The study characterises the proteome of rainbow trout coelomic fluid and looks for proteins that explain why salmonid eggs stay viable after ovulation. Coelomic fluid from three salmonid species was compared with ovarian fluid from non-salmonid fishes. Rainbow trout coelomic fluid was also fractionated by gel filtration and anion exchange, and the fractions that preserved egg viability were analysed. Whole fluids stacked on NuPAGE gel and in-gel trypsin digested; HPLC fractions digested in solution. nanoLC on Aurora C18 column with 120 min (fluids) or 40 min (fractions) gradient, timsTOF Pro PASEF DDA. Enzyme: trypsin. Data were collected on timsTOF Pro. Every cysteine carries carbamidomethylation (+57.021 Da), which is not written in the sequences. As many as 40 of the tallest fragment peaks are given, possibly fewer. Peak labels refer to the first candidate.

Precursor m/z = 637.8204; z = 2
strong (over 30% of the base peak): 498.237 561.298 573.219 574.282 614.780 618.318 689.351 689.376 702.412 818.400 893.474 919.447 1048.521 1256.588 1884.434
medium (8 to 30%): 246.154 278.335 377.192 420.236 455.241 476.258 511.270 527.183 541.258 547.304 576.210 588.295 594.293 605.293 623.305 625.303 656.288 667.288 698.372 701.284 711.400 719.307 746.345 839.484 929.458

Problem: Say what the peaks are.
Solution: 919.447 y(9)+ | 818.400 y(8)+ | 618.318 y(6)+ | 561.298 y(5)+ | 689.351 y(7)+ | 246.154 y(2)+

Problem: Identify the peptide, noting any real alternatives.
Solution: AGVQTEAGVTDAR (high)

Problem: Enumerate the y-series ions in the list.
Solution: y2, y5, y6, y7, y8 and y9.